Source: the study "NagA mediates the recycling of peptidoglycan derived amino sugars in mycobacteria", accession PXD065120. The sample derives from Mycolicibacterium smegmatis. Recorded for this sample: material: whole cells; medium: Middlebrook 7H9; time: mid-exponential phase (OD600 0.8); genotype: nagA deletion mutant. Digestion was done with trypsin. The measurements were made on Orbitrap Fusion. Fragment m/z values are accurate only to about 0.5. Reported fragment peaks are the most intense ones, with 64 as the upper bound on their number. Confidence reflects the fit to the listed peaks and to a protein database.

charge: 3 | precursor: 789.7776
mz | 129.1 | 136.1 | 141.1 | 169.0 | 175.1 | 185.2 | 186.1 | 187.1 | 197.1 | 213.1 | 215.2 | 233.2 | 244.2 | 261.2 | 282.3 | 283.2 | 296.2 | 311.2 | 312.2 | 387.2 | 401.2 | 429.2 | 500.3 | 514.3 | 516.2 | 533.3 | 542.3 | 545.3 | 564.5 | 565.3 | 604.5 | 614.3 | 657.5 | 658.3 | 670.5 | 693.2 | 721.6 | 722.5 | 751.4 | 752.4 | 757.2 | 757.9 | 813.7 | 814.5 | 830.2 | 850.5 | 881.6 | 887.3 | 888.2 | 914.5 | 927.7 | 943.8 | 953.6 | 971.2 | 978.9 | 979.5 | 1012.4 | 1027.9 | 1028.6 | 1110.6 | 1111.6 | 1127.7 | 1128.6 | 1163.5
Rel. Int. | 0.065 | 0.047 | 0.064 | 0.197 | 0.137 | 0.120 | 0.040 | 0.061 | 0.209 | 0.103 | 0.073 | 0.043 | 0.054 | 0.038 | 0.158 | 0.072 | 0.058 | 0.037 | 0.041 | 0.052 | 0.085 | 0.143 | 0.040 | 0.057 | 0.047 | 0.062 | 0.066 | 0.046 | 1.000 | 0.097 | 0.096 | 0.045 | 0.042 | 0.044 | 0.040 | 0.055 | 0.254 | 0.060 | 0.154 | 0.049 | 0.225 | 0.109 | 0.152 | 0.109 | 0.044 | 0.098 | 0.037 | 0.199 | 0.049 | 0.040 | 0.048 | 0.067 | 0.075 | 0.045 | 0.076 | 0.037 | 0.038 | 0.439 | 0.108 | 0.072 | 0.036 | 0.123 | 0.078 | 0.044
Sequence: ITVPALFLAGAADPVLGFARPDR, 0.99
Modifications: none
Molecular formula: C110H175N29O29
Calculated mass: 2366.3111 Da
Precursor mass error: -0.0 ppm
Share of listed intensity explained: 51%
Bonds covered: 12 of 22
Source protein: Epoxide hydrolase (MSMEG_6106, A0R589)
Organism: Mycolicibacterium smegmatis
Peak annotations: 175.1 y1; 187.1 a2; 197.1 b2-H2O; 215.2 b2; 296.2 b3-H2O; 387.2 y3; 564.5 y10++; 614.3 y5; 657.5 y12++; 721.6 y14++; 757.2 y15++; 813.7 y16++; 887.3 y17++; 914.5 y8-NH3; 943.8 y18++; 1027.9 y20++; 1110.6 y10-NH3; 1111.6 y10-NH3 M+1; 1127.7 y10 or y22++